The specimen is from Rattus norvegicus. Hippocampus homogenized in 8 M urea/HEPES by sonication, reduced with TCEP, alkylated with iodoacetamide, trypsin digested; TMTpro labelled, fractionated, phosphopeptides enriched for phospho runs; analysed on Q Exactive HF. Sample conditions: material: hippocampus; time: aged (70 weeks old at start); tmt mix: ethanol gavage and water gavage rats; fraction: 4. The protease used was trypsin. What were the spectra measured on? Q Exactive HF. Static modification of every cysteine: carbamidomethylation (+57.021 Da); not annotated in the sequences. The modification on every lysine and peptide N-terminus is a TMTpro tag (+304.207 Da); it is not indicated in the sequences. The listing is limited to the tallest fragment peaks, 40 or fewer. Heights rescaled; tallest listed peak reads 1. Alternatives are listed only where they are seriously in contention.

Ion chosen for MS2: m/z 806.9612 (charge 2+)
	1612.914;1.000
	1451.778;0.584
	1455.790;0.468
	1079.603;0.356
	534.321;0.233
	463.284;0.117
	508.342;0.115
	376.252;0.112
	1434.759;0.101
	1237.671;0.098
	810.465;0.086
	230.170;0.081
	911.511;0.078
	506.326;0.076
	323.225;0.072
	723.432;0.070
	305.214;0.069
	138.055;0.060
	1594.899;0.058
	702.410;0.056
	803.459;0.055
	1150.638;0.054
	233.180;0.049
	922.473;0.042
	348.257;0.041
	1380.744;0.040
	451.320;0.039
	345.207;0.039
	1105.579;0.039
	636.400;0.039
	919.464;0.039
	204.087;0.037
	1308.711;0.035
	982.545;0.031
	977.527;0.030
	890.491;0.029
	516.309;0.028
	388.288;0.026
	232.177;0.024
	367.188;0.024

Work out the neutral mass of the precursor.
That works out to 1611.908 Da: (m/z − 1.00728) × 2.

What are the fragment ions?
y1 = 451.320; y2 = 508.342; y3 = 636.400; y4 = 723.432; y5 = 810.465; y6 = 911.511; y7 = 982.545; y8 = 1079.603; y9 = 1150.638; y10 = 1237.671; b1 = 376.252; b2 = 463.284; b3 = 534.321; b5 = 702.410; b6 = 803.459; b7 = 890.491; b8 = 977.527; b9 = 1105.579; b3-H2O = 516.309; a1 = 348.257; a3 = 506.326; parent = 1612.914; whole tag = 305.214

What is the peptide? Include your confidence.
* ASAPATSSQGK, probability 0.99

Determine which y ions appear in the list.
y1, y2, y3, y4, y5, y6, y7, y8, y9 and y10.